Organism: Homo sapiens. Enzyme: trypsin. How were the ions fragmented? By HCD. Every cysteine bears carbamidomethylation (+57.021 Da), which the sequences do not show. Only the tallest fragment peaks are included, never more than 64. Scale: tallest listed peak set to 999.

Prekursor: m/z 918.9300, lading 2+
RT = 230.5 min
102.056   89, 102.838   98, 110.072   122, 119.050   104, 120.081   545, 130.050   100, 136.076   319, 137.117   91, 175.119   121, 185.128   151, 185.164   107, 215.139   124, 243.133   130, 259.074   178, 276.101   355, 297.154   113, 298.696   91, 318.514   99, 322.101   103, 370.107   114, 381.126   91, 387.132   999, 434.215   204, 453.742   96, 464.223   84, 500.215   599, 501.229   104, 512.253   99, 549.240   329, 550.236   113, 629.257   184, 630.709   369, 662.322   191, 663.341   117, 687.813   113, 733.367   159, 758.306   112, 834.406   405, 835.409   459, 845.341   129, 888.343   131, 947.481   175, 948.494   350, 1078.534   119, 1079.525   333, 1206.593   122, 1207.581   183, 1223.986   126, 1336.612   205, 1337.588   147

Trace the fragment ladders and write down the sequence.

Since the precursor at m/z 918.9300 has charge 2+, its neutral mass is 1835.845 Da.

y series (read from the C-terminus; start 19.018, water plus a proton):
y1 175.119: +156.101 = R
y3 434.215: +259.096 = possibly C(+57.02) + V, or M + Q
y4 549.240: +115.025 = D
y5 662.322: +113.082 = L/I
y6 733.367: +71.045 = A
y7 834.406: +101.039 = T
y8 947.481: +113.075 = L/I
y9 1078.534: +131.053 = M
y10 1207.581: +129.047 = perhaps E
y11 1336.612: +129.031 = E
Spacing between the final y ion and MH+: 500.24 = an unresolved gap

What the steps support is <500.24>E<129.047>MLTALD<259.096>R; they leave the rest open. Leu and Ile weigh the same, so both are written L.

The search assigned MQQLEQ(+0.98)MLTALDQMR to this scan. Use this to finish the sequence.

Gap 500.24 -> MQQL (500.242)
Gap 129.047 -> Q(+0.98) (129.043)
Gap 259.096 -> QM (259.099)
The peptide's calculated mass is 1835.858 Da.

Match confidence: 0.85
Assignments: 102.056 = immonium E, 175.119 = y1, 434.215 = y3, 549.240 = y4, 662.322 = y5, 733.367 = y6, 834.406 = y7, 947.481 = y8, 1078.534 = y9, 1207.581 = y10, 1336.612 = y11